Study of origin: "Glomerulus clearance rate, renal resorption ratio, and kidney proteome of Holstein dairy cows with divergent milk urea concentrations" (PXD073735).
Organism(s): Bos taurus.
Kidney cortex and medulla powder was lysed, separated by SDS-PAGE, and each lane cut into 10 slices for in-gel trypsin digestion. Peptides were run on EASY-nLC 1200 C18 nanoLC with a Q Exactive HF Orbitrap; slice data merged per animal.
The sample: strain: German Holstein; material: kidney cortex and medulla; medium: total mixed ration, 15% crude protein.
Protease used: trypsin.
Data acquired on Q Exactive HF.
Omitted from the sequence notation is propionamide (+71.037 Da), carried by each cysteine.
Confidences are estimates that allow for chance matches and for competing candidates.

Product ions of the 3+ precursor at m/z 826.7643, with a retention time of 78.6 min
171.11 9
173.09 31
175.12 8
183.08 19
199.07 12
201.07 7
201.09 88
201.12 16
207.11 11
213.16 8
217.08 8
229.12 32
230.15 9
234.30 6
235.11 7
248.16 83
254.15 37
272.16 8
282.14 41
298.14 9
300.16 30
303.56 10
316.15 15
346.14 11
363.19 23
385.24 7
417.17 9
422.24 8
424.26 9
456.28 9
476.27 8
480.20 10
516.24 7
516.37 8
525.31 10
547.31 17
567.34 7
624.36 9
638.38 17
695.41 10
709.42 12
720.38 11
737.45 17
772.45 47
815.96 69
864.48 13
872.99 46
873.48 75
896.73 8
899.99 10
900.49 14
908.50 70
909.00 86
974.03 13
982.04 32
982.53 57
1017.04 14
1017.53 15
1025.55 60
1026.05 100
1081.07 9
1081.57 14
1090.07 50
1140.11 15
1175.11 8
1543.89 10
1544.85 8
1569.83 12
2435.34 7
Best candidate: EAVESFANSPLSYRPVAIALDTK (near certain)
Modified residues: none | Precursor mass error: -3.7 ppm | Matched intensity: 75% | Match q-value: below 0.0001
Peak annotations:
internal AV: 171.11
a2: 173.09
b2-H2O: 183.08
internal ES-H2O: 199.07
b2: 201.09
internal LS: 201.12
internal SF-CO: 207.11
internal ES: 217.08
internal VE: 229.12
y2-H2O: 230.15
internal SF: 235.11
y2: 248.16
a3: 272.16
b3-H2O: 282.14
internal VES-H2O: 298.14
b3: 300.16
internal VES: 316.15
y3: 363.19
y4: 476.27
b5: 516.24
y5: 547.31
y14^2: 772.45
y15^2: 815.96
y16-NH3^2: 864.48
y16^2: 872.99
y17-NH3^2: 899.99
y17-NH3^2 M+1: 900.49
y17^2: 908.50
y17^2 M+1: 909.00
y18^2: 982.04
y18^2 M+1: 982.53
y19-NH3^2: 1017.04
y19^2: 1025.55
y19^2 M+1: 1026.05
y20-H2O^2: 1081.07
y20-NH3^2: 1081.57
y20^2: 1090.07
y22^2: 1175.11
y14: 1543.89